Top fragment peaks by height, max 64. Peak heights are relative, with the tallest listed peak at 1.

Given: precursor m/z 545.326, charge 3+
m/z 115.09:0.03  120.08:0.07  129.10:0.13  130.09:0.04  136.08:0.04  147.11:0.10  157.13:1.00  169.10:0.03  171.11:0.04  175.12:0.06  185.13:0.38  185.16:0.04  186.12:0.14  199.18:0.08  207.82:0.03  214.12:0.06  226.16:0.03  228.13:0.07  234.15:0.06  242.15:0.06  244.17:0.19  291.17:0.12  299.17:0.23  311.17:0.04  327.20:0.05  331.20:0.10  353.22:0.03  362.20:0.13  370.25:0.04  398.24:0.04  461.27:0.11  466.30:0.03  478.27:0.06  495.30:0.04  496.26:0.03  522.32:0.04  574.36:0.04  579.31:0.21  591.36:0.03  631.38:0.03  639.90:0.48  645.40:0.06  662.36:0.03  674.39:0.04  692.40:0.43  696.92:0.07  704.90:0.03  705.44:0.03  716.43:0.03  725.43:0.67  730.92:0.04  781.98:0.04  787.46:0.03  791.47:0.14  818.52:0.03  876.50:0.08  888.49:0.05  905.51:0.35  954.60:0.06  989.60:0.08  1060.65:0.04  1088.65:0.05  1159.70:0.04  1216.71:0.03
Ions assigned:
- y1-H2O, 129.10
- y1-NH3, 130.09
- y1, 147.11
- a2, 157.13
- PA internal, 169.10
- LG internal, 171.11
- b2, 185.13
- VAG internal, 228.13
- y2, 234.15
- b3, 242.15
- y3, 291.17
- y4, 362.20
- y5, 461.27
- b10 2+, 495.30
- y6, 574.36
- y13-NH3 2+, 631.38
- y13 2+, 639.90
- y7, 645.40
- y14 2+, 696.92
- y15-H2O 2+, 716.43
- y15 2+, 725.43
- y16 2+, 781.98
- y10, 954.60
- b10, 989.60
Peptide: ALGNPARPLVAIVAGSK, 90%
Modifications: none
Elemental formula: C73H128N22O20
Monoisotopic mass: 1632.9675 Da
Matched intensity: 55%
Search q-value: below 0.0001
Probably mixed in: ALNVLTFSPK, 2+, precursor 545.32. Ions: y2 244.17, b3 299.17, y3 331.20, b4 398.24, y4 478.27, y5 579.31, y6 692.40, y7 791.47, y8 905.51

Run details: Organism: Burkholderia sp. H5.7(2011). Cell pellets lysed in SDS buffer with freeze-thaw and bead beating; SDS-PAGE lanes cut into four sections, in-gel trypsin digestion; nanoLC C18 60 min gradient, Q Exactive HF data-dependent MS/MS; three technical replicates. Sample conditions: strain: SRS-46; genome: SAMN08567954; material: cells; treatment: untreated (no uranium); dose: 0 µM uranium; time: 1 day; medium: 4 M medium with 0.04% yeast extract. The protease used was trypsin.